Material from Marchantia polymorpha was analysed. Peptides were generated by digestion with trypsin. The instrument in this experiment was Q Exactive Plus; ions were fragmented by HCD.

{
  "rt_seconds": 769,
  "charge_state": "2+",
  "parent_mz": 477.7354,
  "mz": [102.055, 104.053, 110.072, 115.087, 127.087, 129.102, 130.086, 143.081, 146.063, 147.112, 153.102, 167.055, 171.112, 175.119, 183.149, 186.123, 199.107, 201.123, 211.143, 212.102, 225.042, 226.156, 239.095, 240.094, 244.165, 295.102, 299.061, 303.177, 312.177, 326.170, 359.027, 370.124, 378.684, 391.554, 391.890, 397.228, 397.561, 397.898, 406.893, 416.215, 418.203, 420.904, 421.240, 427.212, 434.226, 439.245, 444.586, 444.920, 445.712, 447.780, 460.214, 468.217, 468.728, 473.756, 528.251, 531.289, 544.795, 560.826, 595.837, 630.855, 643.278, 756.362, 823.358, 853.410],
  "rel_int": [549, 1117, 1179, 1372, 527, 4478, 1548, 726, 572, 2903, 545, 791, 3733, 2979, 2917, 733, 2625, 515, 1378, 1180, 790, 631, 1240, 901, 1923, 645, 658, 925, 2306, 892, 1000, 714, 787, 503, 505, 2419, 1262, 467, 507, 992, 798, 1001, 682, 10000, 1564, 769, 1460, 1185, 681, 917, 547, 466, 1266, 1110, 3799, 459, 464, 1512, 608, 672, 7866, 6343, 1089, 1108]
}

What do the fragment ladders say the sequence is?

The precursor at m/z 477.7354 with charge 2+ has a neutral mass of 953.456 Da.

y series read C-terminus first; origin at water plus a proton (19.018):
y1 175.119: +156.101 = R
y2 312.177: +137.058 = H
y4 528.251: +216.074 = possibly D + T, or E + S (order not shown)
y5 643.278: +115.027 = D
y6 756.362: +113.084 = L/I
y7 853.410: +97.048 = P
From the final y ion to the full peptide (MH+): 101.05 = T

Putting the steps together: TPLD(216.074 Da)HR. This is not a full sequence. Mass does not tell L from I, so L stands for either.

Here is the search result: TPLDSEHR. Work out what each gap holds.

SE accounts for the 216.074 gap (calc. 216.075).
Total: 953.457 Da calculated, 953.456 Da from the precursor.

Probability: 0.99
Fragment ions: imm. E 102.055; imm. H 110.072; a2 171.112; y1 175.119; internal PL-CO 183.149; b2 199.107; internal PL 211.143; y2 312.177; internal PLD 326.170; y6^2 378.684; y7-H2O^2 418.203; prec-H2O^2 468.728; y4 528.251; y5 643.278; y6 756.362; y7 853.410